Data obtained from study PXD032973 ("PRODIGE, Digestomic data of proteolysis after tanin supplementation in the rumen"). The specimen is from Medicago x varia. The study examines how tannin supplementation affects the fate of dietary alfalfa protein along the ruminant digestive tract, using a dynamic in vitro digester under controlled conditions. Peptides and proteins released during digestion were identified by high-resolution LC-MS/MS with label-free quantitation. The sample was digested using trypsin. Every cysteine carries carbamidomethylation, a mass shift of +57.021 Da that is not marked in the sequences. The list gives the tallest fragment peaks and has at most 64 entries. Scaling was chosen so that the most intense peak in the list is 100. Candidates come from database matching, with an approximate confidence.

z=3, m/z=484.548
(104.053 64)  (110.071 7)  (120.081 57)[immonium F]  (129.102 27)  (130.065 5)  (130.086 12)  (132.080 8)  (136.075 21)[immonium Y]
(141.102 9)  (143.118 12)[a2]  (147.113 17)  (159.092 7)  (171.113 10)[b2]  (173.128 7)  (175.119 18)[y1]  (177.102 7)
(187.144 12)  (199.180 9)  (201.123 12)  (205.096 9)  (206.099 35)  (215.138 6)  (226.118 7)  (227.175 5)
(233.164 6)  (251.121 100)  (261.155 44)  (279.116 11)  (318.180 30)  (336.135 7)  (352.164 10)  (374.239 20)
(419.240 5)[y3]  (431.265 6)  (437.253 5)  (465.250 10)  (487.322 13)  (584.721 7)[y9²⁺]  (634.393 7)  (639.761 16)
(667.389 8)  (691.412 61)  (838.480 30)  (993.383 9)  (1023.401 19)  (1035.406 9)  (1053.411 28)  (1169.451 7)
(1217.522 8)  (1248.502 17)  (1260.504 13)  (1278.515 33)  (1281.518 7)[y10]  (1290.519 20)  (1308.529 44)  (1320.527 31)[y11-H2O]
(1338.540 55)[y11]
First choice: LGLDYVSCSPFR, carrying a calcium ion in place of two protons (+37.947 Da) at an undetermined site (prob. 0.30)